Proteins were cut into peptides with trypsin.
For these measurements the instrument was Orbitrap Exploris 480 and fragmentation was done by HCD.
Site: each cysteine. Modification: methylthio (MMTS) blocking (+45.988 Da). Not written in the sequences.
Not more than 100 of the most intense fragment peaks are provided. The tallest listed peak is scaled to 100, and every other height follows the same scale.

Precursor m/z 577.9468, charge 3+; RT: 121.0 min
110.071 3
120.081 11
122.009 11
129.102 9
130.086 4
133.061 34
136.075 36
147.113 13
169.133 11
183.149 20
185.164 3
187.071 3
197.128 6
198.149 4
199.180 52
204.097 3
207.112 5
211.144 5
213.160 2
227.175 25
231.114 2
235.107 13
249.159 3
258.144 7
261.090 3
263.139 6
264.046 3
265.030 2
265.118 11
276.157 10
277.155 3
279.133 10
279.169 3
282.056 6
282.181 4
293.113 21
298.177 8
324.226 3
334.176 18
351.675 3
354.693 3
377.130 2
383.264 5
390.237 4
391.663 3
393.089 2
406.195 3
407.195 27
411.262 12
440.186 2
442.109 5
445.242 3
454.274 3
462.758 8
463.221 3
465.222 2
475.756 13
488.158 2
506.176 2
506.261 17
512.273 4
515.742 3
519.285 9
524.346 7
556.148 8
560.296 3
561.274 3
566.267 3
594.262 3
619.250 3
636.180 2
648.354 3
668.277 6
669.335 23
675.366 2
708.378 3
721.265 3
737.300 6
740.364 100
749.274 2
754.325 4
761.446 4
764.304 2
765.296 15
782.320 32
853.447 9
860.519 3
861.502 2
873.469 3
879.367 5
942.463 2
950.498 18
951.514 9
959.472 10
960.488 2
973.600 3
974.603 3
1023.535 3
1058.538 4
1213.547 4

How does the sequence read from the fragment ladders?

The neutral mass of the precursor (m/z 577.9468, 3+) is 1730.819 Da.

y ladder from the C-terminus, baseline water + proton = 19.018:
y1 147.113: +128.095 = K
y2 276.157: +129.044 = E
y3 407.195: +131.038 = M
y4 506.261: +99.066 = V
y5 669.335: +163.074 = Y
y6 740.364: +71.029 = A
y7 853.447: +113.083 = L/I
y8 950.498: +97.051 = P
y10 1213.547: +263.049 = possibly C(+45.99) + N
From the last y ion to the intact peptide (MH+): 518.28 = a gap of unknown composition

With a proton (1.007) as the starting point, the b ladder from the N-terminus reads:
b2 227.175: +226.168 = possibly L/I + L/I
b3 390.237: +163.062 = Y
b4 519.285: +129.048 = E
b5 668.277: +148.992 = C(+45.99)
b6 782.320: +114.043 = N
b7 879.367: +97.047 = P

Putting the steps together: <226.168>YECNPLAYVMEK. This is not a full sequence. Read L as L or I.

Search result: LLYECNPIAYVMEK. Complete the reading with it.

226.168 Da is LL, whose residues add up to 226.168.
Whole peptide: calculated 1730.808 Da, measured 1730.819.

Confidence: 99%
Marked peaks:
y6	740.364
a2	199.180
immonium Y	136.075
b6	782.320
y3	407.195
b2	227.175
y5	669.335
int. YE	293.113
int. PI-CO	183.149
int. AYV	334.176
y8	950.498
y4	506.261
b6-NH3	765.296
int. AY	235.107
y1	147.113
y8(2+)	475.756
int. YE-CO	265.118
y2	276.157
y1-H2O	129.102
y7	853.447
b4	519.285
int. YECN	556.148
y2-H2O	258.144
b5	668.277
int. YV	263.139
int. AY-CO	207.112
int. PI	211.144
int. YEC	442.109
b7	879.367
y1-NH3	130.086
a6	754.325
y10	1213.547
b3	390.237
int. PIA	282.181
int. CN	264.046
int. LY-CO	249.159
int. ME	261.090
int. LY	277.155
int. LYE	406.195
int. PIAY	445.242
int. VM	231.114
b6-H2O	764.304
int. ECN	393.089